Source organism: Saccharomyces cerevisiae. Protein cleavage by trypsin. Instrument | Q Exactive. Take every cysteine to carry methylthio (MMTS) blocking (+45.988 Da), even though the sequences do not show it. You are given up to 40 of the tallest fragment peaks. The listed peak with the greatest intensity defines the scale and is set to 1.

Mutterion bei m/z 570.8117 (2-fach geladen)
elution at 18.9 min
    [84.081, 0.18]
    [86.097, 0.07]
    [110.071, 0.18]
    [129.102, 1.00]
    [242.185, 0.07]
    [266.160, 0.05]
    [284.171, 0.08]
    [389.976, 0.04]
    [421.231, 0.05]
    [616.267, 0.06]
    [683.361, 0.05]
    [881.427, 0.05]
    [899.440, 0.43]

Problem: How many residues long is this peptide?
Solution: It contains 9 residues.

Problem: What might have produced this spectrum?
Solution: LKSEYVHHK, firm

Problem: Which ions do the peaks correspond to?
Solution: 284.171 [y2], 421.231 [y3], 683.361 [y5], 899.440 [y7], 242.185 [b2], 129.102 [y1-H2O], 266.160 [y2-H2O], 881.427 [y7-H2O], 84.081 [imm K-NH3], 86.097 [imm L/I], 110.071 [imm H]

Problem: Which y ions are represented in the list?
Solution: y2, y3, y5 and y7.

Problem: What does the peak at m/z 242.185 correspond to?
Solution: The signal at m/z 242.185 is annotated b2: the first 2 residues (LK), charge 1+.

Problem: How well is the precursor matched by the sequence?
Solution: Compared with the calculated m/z (570.8116), the error amounts to +0.1 ppm.